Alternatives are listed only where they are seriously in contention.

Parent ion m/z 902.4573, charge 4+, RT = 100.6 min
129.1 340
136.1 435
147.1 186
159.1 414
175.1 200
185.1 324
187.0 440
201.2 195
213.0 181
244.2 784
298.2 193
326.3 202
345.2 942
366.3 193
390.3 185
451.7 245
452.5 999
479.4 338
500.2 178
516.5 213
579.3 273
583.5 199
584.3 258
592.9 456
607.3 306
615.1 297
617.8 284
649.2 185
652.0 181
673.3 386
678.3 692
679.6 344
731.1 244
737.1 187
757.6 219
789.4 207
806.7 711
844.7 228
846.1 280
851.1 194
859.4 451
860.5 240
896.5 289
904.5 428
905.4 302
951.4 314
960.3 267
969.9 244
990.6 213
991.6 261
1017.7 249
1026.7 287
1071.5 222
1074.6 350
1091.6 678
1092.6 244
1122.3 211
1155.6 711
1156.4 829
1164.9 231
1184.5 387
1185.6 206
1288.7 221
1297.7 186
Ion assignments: y_1 = 175.1 | y_3 = 345.2 | y_5 = 607.3 | y_6 = 678.3 | y_8(2+) = 452.5 | y_9 = 990.6 | y_10 = 1091.6 | y_20(2+) = 1155.6 | b_2 = 187.0 | b_3 = 244.2 | b_9 = 859.4 | b_11 = 1071.5 | b_12 = 1184.5 | b_12(2+) = 592.9 | b_13 = 1297.7 | b_14(2+) = 731.1 | b_18(2+) = 969.9 | b_19(2+) = 1026.7 | b_22(3+) = 806.7 | y_7-NH3 = 789.4 | a_2 = 159.1 | y_18(2+) or b_19-H2O(2+) = 1017.7 | imm. Y = 136.1 | b_9+i = 860.5 | y_10+i = 1092.6 | b_12+i = 1185.6
Call: GEGEGTAKEPDLIYIDLHLVHEVTSPQAFDGLR, 99%
Mods: none
Elemental formula: C160H248N42O53
Explained intensity: 52%
From protein: 3-isopropylmalate dehydratase large subunit (leuC, A0QUY9)
Position in protein: 27-59
Taxon: Mycolicibacterium smegmatis
Order taken from the database: G1-E2, E4-E9, P10-D11, I15-H18, V20-E22, P26-Q27, F29-D30, G31-L32

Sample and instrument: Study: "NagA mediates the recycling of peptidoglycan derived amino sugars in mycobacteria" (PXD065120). Sample origin: Mycolicibacterium smegmatis. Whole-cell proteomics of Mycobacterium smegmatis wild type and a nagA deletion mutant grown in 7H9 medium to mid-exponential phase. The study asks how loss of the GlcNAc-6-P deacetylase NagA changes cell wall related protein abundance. Digestion protease: trypsin. Run on Orbitrap Fusion. Fragments were measured at unit resolution, so match them within 0.5 m/z.